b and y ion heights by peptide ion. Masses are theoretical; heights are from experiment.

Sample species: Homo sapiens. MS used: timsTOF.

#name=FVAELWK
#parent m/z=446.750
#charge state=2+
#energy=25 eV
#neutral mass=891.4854
mass, rel_int (%), ion
318.181, 29, b(3)
333.192, 13, y(2)
446.276, 13, y(3)
560.308, 22, b(5)
575.319, 14, y(4)
646.356, 100, y(5)
745.424, 14, y(6)

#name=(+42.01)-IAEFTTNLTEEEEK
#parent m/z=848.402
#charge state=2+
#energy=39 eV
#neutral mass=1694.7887
mass, rel_int (%), ion
356.182, 74, b(3)
503.250, 87, b(4)
534.241, 21, y(4)
604.298, 75, b(5)
663.283, 100, y(5)
705.345, 27, b(6)
764.331, 73, y(6)
877.415, 78, y(7)
932.472, 78, b(8)
991.458, 41, y(8)
1033.520, 53, b(9)
1092.505, 60, y(9)
1193.553, 56, y(10)
1340.622, 44, y(11)
1469.664, 43, y(12)
1540.701, 19, y(13)

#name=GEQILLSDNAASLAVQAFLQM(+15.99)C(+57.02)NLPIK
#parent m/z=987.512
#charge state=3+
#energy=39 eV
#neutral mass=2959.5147
mass, rel_int (%), ion
315.130, 100, b(3)
357.250, 88, y(3)
428.214, 53, b(4)
470.334, 39, y(4)
541.298, 70, b(5)
566.796, 61, y(9)^2
640.331, 50, y(10)^2
654.382, 57, b(6)
741.414, 45, b(7)
744.407, 40, y(6)
789.413, 54, y(13)^2
856.441, 61, b(8)
891.443, 97, y(7)
960.508, 55, y(17)^2
970.484, 56, b(9)
1019.501, 80, y(8)
1041.521, 23, b(10)
1053.048, 47, y(19)^2
1110.561, 84, y(20)^2
1112.558, 31, b(11)
1132.585, 57, y(9)
1154.077, 36, y(21)^2
1199.590, 22, b(12)
1210.619, 72, y(22)^2
1267.161, 58, y(23)^2
1279.654, 65, y(10)
1323.703, 45, y(24)^2
1350.691, 20, y(11)
1383.711, 39, b(14)
1478.749, 18, y(12)
1482.780, 31, b(15)
1577.818, 33, y(13)
1648.855, 45, y(14)

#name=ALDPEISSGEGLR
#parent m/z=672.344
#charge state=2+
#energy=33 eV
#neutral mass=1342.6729
mass, rel_int (%), ion
300.155, 51, b(3)
531.289, 42, y(5)
618.321, 49, y(6)
639.335, 59, b(6)
705.353, 34, y(7)
818.437, 100, y(8)
947.479, 52, y(9)
1044.532, 90, y(10)
1159.559, 23, y(11)

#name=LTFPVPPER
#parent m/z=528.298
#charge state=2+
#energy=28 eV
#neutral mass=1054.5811
mass, rel_int (%), ion
498.267, 89, y(4)
597.336, 26, y(5)
694.388, 100, y(6)
841.457, 26, y(7)
942.504, 53, y(8)

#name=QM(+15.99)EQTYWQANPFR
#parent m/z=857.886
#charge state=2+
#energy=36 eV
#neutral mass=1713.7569
mass, rel_int (%), ion
405.144, 81, b(3)
419.240, 48, y(3)
533.202, 43, b(4)
533.283, 59, y(4)
604.320, 38, y(5)
732.379, 100, y(6)
797.313, 65, b(6)
918.458, 39, y(7)
983.393, 41, b(7)
1081.521, 66, y(8)
1111.451, 16, b(8)
1182.569, 33, y(9)
1439.670, 17, y(11)